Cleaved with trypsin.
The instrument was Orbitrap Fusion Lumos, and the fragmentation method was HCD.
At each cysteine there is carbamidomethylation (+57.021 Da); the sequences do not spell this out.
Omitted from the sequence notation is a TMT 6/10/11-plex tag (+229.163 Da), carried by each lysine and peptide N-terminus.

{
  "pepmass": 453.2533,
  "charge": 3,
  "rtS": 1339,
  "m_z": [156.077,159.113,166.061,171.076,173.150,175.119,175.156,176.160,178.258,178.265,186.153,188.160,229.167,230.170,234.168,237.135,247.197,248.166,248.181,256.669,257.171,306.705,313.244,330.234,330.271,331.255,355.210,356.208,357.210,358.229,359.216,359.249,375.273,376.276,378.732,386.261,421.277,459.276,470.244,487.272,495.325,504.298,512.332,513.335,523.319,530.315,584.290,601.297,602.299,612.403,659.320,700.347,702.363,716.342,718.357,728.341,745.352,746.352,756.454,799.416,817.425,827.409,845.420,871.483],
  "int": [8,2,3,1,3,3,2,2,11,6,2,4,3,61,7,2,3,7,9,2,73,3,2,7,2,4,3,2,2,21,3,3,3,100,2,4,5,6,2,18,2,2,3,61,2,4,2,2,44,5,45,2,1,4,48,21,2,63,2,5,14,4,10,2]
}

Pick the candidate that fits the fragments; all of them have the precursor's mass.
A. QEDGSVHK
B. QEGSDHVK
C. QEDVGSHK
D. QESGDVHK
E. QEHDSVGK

Which one? A, QEDGSVHK. How many b and y ions match? 14 for A, 7 for B, 10 for C, 10 for D and 4 for E.

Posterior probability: 99%
What each peak is: 376.276 = y(1); 257.171 = y(2)^2+; 746.352 = b(5); 230.170 = cleaved tag; 513.335 = y(2); 718.357 = a(5); 659.320 = b(4); 602.299 = b(3); 728.341 = b(5)-18; 358.229 = b(1); 487.272 = b(2); 817.425 = a(6); 845.420 = b(6); 330.234 = a(1); 459.276 = a(2); 612.403 = y(3); 827.409 = b(6)-18; 306.705 = y(3)^2+; 359.249 = y(1)-17; 470.244 = b(2)-17; 871.483 = y(6); 495.325 = y(2)-18; 237.135 = internal VH; 584.290 = b(3)-18; 756.454 = y(5); 378.732 = y(5)^2+